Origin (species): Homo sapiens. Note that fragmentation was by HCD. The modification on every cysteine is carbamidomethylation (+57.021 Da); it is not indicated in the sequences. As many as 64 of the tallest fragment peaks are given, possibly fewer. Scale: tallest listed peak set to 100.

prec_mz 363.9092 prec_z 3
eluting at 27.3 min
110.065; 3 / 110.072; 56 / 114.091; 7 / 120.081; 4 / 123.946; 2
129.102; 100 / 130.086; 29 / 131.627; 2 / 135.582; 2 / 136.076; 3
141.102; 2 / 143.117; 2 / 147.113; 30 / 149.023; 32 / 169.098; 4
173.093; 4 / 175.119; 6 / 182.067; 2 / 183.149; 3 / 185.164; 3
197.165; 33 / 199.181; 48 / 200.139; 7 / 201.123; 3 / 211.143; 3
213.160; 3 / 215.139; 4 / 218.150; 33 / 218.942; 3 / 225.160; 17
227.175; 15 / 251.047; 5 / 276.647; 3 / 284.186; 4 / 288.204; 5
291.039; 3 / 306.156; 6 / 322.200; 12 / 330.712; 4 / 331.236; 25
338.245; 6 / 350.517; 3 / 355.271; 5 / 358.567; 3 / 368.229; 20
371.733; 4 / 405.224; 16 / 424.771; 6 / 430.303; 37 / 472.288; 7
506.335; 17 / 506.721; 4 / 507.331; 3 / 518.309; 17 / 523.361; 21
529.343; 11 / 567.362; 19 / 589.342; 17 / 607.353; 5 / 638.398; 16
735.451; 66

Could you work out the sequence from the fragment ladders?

The neutral mass is 1088.706 Da for the 3+ precursor at m/z 363.9092.

y ions, from the C-terminus, starting at water plus a proton (19.018):
y1 147.113: +128.095 = K
y2 218.150: +71.037 = A
y3 331.236: +113.086 = L/I
y4 430.303: +99.067 = V
y5 567.362: +137.059 = H
y6 638.398: +71.036 = A
y7 735.451: +97.053 = P
How far from the last y ion to MH+? 354.26 = unidentified residues

b ions read from the N-terminal end; the starting point is a proton (1.007):
b 355.271: +354.264 = unidentified residues
b 523.361: +168.090 = maybe A + P; order not shown

The steps fix {354.264}PAHVLAK, where a mass stands for residues that they leave open. Leu and Ile weigh the same, so both are written L.

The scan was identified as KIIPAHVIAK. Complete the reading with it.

354.264 = KII (calculated 354.263)
Its calculated mass is 1088.707 Da, and the precursor gives 1088.706.

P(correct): 99%
Fragment assignments:
147.113,y1 +K
218.150,y2 +A
331.236,y3 +I
430.303,y4 +V
567.362,y5 +H
284.186,y5++
638.398,y6 +A
735.451,y7 +P
368.229,y7++
424.771,y8++ +I
355.271,b3 +KII
523.361,b5 +PA
330.712,b6++ +H
129.102,y1-H2O
130.086,y1-NH3
200.139,y2-H2O
201.123,y2-NH3
225.160,b2-NH3
338.245,b3-NH3
506.335,b5-NH3
322.200,b6-NH3++
371.733,b7-NH3++
141.102,int. PA-CO
169.098,int. PA
183.149,int. IP-CO
185.164,int. VI-CO
199.181,int. II-CO
211.143,int. IP
213.160,int. VI
227.175,int. II
306.156,int. PAH
405.224,int. PAHV
518.309,int. PAHVI
589.342,int. PAHVIA
110.072,imm(H)